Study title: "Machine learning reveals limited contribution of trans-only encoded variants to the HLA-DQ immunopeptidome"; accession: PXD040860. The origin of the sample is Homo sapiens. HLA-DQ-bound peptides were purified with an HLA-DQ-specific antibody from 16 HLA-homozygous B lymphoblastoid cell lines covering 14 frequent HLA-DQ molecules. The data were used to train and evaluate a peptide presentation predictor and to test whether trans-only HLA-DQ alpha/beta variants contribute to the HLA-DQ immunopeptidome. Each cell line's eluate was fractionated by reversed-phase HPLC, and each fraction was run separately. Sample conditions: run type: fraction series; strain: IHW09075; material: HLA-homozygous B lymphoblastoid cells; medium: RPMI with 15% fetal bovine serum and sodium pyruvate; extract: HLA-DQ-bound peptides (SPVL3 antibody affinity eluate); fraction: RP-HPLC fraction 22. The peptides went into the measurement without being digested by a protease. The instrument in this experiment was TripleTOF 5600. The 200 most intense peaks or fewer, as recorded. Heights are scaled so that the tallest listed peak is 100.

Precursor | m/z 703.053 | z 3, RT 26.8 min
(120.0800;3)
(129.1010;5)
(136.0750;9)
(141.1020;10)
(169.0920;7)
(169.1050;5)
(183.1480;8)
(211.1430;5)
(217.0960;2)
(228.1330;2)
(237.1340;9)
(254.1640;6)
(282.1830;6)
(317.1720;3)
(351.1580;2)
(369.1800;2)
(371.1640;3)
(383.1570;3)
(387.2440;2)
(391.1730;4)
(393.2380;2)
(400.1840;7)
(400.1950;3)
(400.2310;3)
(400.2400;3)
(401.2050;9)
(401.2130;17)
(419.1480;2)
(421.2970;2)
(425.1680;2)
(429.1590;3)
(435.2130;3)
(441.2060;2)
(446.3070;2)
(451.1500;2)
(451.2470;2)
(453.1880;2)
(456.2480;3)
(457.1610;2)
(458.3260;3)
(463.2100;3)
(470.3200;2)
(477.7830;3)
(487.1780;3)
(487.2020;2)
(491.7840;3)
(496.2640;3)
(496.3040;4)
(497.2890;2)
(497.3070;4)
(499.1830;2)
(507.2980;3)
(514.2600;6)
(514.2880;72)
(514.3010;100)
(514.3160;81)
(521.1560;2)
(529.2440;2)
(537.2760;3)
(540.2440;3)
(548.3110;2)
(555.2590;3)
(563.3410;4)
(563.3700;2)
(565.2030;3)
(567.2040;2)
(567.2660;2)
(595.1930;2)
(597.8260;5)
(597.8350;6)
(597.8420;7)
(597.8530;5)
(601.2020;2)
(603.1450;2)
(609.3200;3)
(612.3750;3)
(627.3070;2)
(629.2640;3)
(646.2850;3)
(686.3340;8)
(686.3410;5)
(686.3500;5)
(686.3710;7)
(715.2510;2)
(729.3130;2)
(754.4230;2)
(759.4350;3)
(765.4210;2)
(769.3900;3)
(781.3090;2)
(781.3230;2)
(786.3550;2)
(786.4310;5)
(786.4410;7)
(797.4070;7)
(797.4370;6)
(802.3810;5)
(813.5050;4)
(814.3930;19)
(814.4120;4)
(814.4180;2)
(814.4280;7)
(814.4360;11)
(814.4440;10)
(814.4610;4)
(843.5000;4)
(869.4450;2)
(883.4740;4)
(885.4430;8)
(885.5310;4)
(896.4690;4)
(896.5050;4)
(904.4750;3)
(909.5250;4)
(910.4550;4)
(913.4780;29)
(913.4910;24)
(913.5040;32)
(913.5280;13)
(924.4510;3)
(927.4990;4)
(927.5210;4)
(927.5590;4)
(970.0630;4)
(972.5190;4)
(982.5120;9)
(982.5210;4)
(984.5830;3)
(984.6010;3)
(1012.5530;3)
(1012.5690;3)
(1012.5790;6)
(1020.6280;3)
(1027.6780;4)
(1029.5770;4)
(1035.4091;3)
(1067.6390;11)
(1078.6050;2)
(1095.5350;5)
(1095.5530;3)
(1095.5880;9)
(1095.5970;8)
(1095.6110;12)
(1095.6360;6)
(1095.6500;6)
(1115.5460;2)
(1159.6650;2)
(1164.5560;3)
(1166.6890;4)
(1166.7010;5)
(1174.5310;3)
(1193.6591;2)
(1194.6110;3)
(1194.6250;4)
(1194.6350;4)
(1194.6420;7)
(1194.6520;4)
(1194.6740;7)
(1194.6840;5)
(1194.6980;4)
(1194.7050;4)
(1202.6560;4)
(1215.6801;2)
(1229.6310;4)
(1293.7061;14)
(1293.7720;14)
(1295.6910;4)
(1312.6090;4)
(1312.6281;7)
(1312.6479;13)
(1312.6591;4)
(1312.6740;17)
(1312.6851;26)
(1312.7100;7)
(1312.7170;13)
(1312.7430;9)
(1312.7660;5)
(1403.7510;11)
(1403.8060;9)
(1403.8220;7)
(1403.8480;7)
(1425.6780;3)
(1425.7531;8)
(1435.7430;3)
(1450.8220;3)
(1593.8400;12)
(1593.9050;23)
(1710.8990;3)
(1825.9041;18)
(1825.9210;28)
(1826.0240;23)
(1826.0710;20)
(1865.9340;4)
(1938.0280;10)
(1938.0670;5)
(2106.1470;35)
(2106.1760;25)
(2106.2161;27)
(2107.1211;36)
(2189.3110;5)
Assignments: {"120.0800": "imm. F", "141.1020": "a2", "169.0920": "b2", "282.1830": "b3", "400.1840": "int. VQGD", "400.1950": "int. QDR", "400.2310": "y3-NH3", "507.2980": "b5", "514.3010": "y4", "548.3110": "b10++", "597.8350": "b11++", "609.3200": "y16+++", "686.3500": "y6", "797.4370": "b15++", "814.3930": "y7", "896.4690": "y8-NH3", "904.4750": "y16-H2O++", "913.4780": "y8", "982.5120": "b9", "1012.5530": "y9", "1095.5970": "b10", "1194.6740": "b11", "1293.7061": "b12", "1312.6851": "y12-NH3", "1403.8060": "b13-H2O", "1593.8400": "b15", "1710.8990": "y15-H2O", "1825.9210": "y16", "2107.1211": "p"}
Best hit: APLPQDRGFLVVQGDPREL
Estimated probability: 90%
Monoisotopic mass: 2106.1222 Da
Cleavages seen: 9 of 18
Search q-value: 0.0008
Precursor neutral mass: 2106.137 Da